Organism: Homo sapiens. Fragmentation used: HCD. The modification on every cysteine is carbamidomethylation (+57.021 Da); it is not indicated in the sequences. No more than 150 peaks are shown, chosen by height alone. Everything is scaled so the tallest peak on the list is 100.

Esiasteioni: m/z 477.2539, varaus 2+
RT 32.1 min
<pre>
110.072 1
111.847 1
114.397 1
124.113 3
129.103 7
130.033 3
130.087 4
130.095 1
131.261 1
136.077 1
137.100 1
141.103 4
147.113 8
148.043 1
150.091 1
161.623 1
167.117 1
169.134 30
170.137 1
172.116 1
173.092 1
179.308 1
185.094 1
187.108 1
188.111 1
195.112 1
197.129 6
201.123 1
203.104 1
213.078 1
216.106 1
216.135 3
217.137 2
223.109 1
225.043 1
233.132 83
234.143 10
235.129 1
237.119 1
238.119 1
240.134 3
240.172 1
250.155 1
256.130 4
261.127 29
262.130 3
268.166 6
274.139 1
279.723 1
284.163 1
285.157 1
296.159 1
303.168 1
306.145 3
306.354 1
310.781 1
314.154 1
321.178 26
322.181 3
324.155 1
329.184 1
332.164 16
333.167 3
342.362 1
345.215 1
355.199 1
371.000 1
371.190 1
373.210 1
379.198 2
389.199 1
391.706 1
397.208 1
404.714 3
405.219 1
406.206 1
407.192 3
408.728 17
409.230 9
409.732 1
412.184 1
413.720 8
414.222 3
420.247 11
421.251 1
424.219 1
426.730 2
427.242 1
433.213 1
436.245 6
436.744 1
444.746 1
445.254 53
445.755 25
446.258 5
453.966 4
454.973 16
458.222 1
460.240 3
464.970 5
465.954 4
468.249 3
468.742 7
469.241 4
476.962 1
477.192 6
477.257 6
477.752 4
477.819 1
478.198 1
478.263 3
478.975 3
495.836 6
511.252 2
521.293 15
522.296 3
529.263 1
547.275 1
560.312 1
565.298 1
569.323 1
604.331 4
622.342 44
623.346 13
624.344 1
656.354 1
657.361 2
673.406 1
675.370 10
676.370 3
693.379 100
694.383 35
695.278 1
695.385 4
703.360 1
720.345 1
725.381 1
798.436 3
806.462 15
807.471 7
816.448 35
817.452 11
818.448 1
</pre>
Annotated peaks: y1 at 147.113; y2 at 234.143; y3 at 321.178; y4 at 420.247; y5 at 521.293; y6 at 622.342; y7 at 693.379; y8 at 806.462; b2 at 261.127; b3 at 332.164; b4 at 433.213; y1-18 at 129.103; y1-17 at 130.087; y2-18 at 216.135; y3-18 at 303.168; y6-18 at 604.331; y7-18 at 675.370; b2-64 at 197.129; b3-64 at 268.166; b3-18 at 314.154; a2 at 233.132; a4 at 405.219; prec-64^2 at 445.254; prec-18^2 at 468.249; prec-17^2 at 468.742; prec^2 at 477.257; internal AT at 173.092; internal TT-18 at 185.094; internal VS at 187.108; internal TV at 201.123; internal TT at 203.104; internal ATT-18 at 256.130; internal ATT at 274.139; internal ATTV at 373.210; b2 iso1 at 262.130; y3 iso1 at 322.181; b3 iso1 at 333.167; y4 iso1 at 421.251; prec-64^2 iso1 at 445.755; prec-64^2 iso2 at 446.258; prec-17^2 iso1 at 469.241; y5 iso1 at 522.296; y6 iso1 at 623.346; y6 iso2 at 624.344; y7-18 iso1 at 676.370; y7 iso1 at 694.383; y7 iso2 at 695.385; y8 iso1 at 807.471
Hits:
- M[Oxidation]LATTVSSK	almost certain
Molecular formula: C39H72N10O15S
Calculated monoisotopic mass: 952.4899 Da
Matched intensity: 69%
From protein: Glucose 1,6-bisphosphate synthase (PGM2L1, Q6PCE3)
Species: Homo sapiens
Neutral mass: 952.493 Da
Stretches of unproven order: none